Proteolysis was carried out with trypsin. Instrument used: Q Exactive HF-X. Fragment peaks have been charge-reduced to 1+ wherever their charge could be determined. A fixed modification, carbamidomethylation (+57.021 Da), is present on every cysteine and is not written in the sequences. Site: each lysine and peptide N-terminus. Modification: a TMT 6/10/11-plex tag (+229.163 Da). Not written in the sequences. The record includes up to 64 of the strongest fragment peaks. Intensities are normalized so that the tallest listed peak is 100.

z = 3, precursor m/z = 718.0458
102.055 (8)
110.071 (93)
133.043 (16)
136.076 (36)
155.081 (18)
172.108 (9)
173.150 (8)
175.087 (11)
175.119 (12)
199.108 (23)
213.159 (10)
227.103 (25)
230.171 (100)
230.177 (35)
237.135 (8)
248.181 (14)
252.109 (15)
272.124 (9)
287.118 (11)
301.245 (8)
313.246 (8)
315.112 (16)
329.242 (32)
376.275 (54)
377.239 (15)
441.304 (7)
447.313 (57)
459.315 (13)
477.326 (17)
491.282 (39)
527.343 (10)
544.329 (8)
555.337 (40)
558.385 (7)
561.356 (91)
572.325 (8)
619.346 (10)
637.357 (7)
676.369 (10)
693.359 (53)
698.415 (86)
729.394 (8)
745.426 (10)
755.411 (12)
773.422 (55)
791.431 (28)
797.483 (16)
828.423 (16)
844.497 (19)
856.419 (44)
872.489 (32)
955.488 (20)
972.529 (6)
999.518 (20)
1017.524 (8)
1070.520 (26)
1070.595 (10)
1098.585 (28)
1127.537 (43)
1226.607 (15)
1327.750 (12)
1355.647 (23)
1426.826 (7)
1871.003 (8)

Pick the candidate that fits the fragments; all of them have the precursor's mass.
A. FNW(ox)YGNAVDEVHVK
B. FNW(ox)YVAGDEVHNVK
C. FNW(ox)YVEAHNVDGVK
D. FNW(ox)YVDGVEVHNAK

Selected: D, FNW(ox)YVDGVEVHNAK. Matched b and y ions: 5 for A, 6 for B, 6 for C and 14 for D.

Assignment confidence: 90%
Identified fragments: {"tag ion": 230.17, "immonium H": 110.07, "y3": 561.36, "y4": 698.42, "y2": 447.31, "y1": 376.28, "b3": 693.36, "b4": 856.42, "b7": 1127.54, "b2": 491.28, "immonium Y": 136.08, "b6": 1070.52, "b9": 1355.65, "b5": 955.49, "a4": 828.42, "y5": 797.48, "b1": 377.24, "HN internal": 252.11, "b8": 1226.61, "VDG internal": 272.12, "VH internal": 237.14, "immonium E": 102.06, "y3-NH3": 544.33}